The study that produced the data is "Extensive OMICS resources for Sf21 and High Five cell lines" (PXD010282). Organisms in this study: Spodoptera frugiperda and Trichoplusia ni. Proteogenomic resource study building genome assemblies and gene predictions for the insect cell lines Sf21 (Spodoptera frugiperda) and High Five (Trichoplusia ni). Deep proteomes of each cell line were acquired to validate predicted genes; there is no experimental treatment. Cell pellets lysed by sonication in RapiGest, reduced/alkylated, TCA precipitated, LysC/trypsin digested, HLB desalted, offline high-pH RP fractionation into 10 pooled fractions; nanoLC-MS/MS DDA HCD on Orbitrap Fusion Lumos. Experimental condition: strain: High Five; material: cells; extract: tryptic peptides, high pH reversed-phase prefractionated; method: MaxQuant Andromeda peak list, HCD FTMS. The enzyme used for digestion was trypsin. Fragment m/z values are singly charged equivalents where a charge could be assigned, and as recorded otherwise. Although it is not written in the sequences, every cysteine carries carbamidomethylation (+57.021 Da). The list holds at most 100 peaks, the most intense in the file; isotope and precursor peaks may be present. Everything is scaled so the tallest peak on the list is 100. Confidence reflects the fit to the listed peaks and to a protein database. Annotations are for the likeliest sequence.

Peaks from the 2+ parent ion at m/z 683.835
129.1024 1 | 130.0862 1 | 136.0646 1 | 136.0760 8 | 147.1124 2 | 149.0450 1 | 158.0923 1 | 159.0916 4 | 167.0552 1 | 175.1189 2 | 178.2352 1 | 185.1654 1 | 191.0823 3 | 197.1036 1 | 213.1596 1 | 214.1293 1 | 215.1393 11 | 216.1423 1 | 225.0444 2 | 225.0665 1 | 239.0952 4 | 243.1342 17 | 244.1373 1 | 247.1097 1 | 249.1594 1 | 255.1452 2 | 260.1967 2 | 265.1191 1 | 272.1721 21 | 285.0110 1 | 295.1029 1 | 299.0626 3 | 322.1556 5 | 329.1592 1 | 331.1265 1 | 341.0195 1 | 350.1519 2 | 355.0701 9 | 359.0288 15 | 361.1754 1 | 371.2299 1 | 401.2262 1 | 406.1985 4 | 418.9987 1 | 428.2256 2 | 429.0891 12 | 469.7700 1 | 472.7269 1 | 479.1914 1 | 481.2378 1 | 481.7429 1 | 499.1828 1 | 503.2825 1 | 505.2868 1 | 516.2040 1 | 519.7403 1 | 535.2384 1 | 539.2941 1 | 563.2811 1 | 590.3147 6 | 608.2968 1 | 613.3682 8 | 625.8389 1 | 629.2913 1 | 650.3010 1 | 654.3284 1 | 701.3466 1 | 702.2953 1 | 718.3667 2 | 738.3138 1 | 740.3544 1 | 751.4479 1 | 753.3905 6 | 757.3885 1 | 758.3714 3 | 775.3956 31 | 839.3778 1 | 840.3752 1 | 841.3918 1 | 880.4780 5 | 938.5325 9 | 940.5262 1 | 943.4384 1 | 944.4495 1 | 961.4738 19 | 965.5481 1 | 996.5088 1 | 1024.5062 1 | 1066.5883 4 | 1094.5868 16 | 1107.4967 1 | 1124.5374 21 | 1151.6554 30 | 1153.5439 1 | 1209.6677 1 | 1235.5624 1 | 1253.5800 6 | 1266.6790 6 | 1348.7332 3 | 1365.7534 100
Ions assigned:
| m/z | ion |
|---|---|
| 147.1124 | y1 |
| 260.1967 | y2 |
| 503.2825 | y4 |
| 590.3147 | y5 |
| 718.3667 | y6 |
| 775.3956 | y7 |
| 961.4738 | y8 |
| 481.2378 | y8++ |
| 1124.5374 | y9 |
| 1253.5800 | y10 |
| 243.1342 | b2 |
| 406.1985 | b3 |
| 129.1024 | y1-H2O |
| 130.0862 | y1-NH3 |
| 371.2299 | y3-H2O |
| 701.3466 | y6-NH3 |
| 757.3885 | y7-H2O |
| 758.3714 | y7-NH3 |
| 944.4495 | y8-NH3 |
| 472.7269 | y8-NH3++ |
| 1235.5624 | y10-H2O |
| 215.1393 | a2 |
| 331.1265 | internal SNE |
| 479.1914 | internal EYW |
| 136.0760 | immonium Y |
| 159.0916 | immonium W |
| 216.1423 | a2 13C |
| 244.1373 | b2 13C |
| 481.7429 | y8++ 13C |
Leading candidate: IEYWGQSNELK
How sure: 0.99
Modified residues: none
Calculated monoisotopic mass: 1365.6565 Da
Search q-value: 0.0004
Residues whose order the peaks leave open: N8-E9